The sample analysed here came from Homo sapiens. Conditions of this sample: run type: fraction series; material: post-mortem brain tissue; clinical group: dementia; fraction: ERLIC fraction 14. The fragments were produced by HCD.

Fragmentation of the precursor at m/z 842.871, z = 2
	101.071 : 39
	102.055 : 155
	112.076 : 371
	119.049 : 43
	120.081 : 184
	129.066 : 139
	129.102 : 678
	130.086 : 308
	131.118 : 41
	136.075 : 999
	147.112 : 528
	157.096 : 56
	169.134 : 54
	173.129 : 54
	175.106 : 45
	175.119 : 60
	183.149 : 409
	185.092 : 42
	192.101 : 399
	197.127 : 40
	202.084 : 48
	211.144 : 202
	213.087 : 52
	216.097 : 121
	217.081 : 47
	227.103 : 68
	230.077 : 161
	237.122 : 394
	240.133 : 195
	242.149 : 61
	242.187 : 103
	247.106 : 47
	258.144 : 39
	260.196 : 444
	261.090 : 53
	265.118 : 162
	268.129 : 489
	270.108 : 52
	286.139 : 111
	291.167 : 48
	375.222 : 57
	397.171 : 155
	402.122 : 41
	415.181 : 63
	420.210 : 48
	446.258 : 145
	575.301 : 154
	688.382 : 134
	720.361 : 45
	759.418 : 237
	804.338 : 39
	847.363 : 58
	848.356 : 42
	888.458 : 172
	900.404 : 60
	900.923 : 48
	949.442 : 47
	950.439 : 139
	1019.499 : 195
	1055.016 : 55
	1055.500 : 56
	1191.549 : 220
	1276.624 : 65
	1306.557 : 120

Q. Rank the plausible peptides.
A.
1. YTNDGDMEALEADLK, 99%

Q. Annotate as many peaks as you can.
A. 136.075 is imm(Y), 129.102 is y_1-18, 147.112 is y_1, 260.196 is y_2, 237.122 is a_2, 130.086 is y_1-17, 759.418 is y_7, 1191.549 is y_11, 1019.499 is y_9, 888.458 is y_8, 265.118 is b_2, 230.077 is internal-ND, 102.055 is imm(E), 575.301 is y_5, 446.258 is y_4, 688.382 is y_6, 216.097 is internal-TN, 1306.557 is y_12, 242.187 is y_2-18, 375.222 is y_3, 261.090 is internal-ME, 247.106 is b_2-18, 402.122 is internal-NDGD

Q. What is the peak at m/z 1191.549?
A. The signal at m/z 1191.549 corresponds to y_11, namely the last 11 residues (GDMEALEADLK), charge 1+.

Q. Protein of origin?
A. Cytosolic phospholipase A2 gamma (PLA2G4C, Q9UP65), residues 92 to 106.

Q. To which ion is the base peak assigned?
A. m/z 136.075: imm(Y), the immonium ion of tyrosine.

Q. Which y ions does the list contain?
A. y1, y2, y3, y4, y5, y6, y7, y8, y9, y11 and y12.